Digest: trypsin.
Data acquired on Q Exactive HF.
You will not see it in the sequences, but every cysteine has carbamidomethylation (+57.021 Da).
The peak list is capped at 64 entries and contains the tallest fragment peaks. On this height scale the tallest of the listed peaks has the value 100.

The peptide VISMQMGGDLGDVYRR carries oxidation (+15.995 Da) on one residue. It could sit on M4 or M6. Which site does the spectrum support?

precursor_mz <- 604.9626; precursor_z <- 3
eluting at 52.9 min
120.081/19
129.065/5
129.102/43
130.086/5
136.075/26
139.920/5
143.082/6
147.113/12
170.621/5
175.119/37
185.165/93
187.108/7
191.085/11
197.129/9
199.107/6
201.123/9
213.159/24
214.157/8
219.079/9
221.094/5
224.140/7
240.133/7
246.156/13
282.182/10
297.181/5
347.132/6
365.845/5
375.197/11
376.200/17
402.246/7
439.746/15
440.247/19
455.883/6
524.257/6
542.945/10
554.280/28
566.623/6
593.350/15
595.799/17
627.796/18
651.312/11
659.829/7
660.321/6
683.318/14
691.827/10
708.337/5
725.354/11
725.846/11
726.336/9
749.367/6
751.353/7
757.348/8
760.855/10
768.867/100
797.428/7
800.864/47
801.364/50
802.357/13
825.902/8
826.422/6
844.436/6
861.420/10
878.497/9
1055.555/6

The ions y11^2 at 627.796 and y12^2 at 691.827 fit M6 and not M4. The site of modification is M6; the peptide is VISMQM(ox)GGDLGDVYRR.

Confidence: firm, 99%
Ion assignments: 136.08 (Y immonium); 175.12 (y1); 185.17 (a2); 213.16 (b2); 282.18 (b3-18); 297.18 (y4^2); 439.75 (y7^2); 554.28 (y10^2); 593.35 (y4); 595.80 (y11-64^2); 627.80 (y11^2); 659.83 (y12-64^2); 683.32 (y12-17^2); 691.83 (y12^2); 725.35 (y13-64^2); 757.35 (y13^2); 768.87 (y14-64^2); 800.86 (y14^2); 801.36 (y14^2+i); 802.36 (b8-18)